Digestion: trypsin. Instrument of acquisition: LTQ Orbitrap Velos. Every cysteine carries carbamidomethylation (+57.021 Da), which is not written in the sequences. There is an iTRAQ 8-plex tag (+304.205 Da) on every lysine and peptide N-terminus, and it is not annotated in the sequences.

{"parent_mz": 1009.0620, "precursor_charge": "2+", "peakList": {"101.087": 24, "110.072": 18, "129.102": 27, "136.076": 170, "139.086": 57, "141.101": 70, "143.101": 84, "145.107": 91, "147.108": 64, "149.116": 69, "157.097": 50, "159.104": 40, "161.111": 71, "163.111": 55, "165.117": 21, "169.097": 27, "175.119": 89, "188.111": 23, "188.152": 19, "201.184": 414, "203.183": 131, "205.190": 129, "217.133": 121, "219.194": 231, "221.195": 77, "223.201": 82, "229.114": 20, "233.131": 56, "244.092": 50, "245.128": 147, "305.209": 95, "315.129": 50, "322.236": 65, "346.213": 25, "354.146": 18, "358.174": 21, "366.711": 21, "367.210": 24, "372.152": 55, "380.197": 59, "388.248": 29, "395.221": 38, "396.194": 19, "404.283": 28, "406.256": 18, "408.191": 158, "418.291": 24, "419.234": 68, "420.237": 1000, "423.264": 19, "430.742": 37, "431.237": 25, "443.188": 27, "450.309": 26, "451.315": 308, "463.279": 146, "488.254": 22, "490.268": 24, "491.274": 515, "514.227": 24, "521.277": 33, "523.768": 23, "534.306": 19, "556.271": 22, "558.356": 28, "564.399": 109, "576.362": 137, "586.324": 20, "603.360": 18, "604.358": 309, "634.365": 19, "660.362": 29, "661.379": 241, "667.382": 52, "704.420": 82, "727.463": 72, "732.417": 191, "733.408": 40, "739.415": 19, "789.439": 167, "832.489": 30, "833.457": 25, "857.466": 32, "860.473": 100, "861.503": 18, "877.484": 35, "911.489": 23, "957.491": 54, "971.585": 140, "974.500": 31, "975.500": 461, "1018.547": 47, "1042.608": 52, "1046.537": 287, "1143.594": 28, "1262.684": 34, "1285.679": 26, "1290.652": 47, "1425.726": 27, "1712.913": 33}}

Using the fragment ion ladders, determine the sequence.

Given a precursor m/z of 1009.0620 and a charge of 2+, the neutral mass equals 2016.109 Da.

Reading the y ions from the C-terminus, with water plus a proton (19.018) as the start:
y1 451.315: +432.297 = K(+304.21)
y2 564.399: +113.084 = L/I
y3 727.463: +163.064 = Y
y5 971.585: +244.122 = a gap consistent with F + P, or L/I + M
From the last y ion to the intact peptide (MH+): 1045.53 = a stretch that the mass alone does not identify

Stepping through the b ions from the N-terminus, beginning from a proton (1.007):
b1 420.237: +419.230 = D with the terminal +304.21
b2 491.274: +71.037 = A
b3 604.358: +113.084 = L/I
b4 661.379: +57.021 = G
b5 732.417: +71.038 = A
b6 789.439: +57.022 = G
b7 860.473: +71.034 = A
b8 975.500: +115.027 = D
b9 1046.537: +71.037 = A
b10 1143.594: +97.057 = P
b11 1290.652: +147.058 = F
Mass difference, last b ion to MH+ minus H2O: 708.45 = a stretch that the mass alone does not identify

The peptide matched here is DALGAGADAPFYLK; its mass is calculated as 2016.114 Da. Note that the steps do not separate L from I.

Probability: 99%
Interpreted peaks: imm Y (136.076), internal AP-CO (141.101), internal AP (169.097), internal PF-CO (217.133), internal GAD (244.092), internal PF (245.128), intact tag (305.209), internal AGAD (315.129), internal PFY (408.191), b1+ (420.237), y1+ (451.315), a2+ (463.279), b2+ (491.274), internal PFYL (521.277), y2+ (564.399), a3+ (576.362), b3+ (604.358), b4+ (661.379), a5+ (704.420), y3+ (727.463), b5+ (732.417), b6+ (789.439), b7+ (860.473), b8-H2O+ (957.491), y5+ (971.585), b8+ (975.500), a9+ (1018.547), b9+ (1046.537), b10+ (1143.594), b11+ (1290.652)